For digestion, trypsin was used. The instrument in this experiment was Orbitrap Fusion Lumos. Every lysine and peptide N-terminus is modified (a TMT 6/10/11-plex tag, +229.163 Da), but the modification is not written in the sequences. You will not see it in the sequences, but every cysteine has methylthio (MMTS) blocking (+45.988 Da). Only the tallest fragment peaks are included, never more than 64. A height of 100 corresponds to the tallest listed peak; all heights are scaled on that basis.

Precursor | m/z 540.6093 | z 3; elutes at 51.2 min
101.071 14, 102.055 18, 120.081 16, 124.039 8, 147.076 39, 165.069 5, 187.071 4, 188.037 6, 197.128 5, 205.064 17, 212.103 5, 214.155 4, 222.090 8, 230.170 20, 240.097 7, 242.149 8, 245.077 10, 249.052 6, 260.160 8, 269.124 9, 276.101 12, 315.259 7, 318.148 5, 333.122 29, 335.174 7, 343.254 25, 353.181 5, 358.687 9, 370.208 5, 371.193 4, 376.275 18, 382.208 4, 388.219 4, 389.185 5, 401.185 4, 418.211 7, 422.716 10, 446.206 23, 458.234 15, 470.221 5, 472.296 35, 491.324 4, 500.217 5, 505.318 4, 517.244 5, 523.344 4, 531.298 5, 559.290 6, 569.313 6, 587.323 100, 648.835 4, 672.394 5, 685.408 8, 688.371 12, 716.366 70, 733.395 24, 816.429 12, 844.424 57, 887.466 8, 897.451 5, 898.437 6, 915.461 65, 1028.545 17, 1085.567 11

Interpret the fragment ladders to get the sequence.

Converting the precursor at m/z 540.6093 (3+) to neutral mass gives 1618.806 Da.

The y series is read from the C-terminus and starts from water plus a proton (19.018):
y1 147.076: +128.058 = Q
y2 260.160: +113.084 = L/I
y3 388.219: +128.059 = Q
End of the y ladder to MH+: 1231.59 = unidentified residues

The b series goes from the N-terminus, and its starting value is a proton (1.007):
b1 343.254: +342.247 = L/I with the terminal +229.16
b2 472.296: +129.042 = E
b3 587.323: +115.027 = D
b4 716.366: +129.043 = E
b5 844.424: +128.058 = Q
b6 915.461: +71.037 = A
b7 1028.545: +113.084 = L/I
b8 1085.567: +57.022 = G

The complement of y 388.219 lies 147.03 from b 1085.567: M(+15.99)

The match is IEDEQALGM(ox)QLQ (calculated mass 1618.808 Da). The steps do not tell L from I, so the letters chosen there are not shown by the ladders.

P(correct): 99%
Matched peaks:
immonium Q: 101.071
immonium E: 102.055
y1: 147.076
int. GM(ox): 205.064
cleaved tag: 230.170
y2-18: 242.149
int. ED: 245.077
y2: 260.160
int. M(ox)Q: 276.101
a1: 315.259
int. LGM(ox): 318.148
int. GM(ox)Q: 333.122
b1: 343.254
y3-18: 370.208
y3-17: 371.193
y3: 388.219
int. M(ox)QL: 389.185
int. LGM(ox)Q: 446.206
b2: 472.296
y4-18: 517.244
b3-18: 569.313
b3: 587.323
a4: 688.371
b4: 716.366
a5: 816.429
b5: 844.424
a6: 887.466
b6-18: 897.451
b6-17: 898.437
b6: 915.461
b7: 1028.545
b8: 1085.567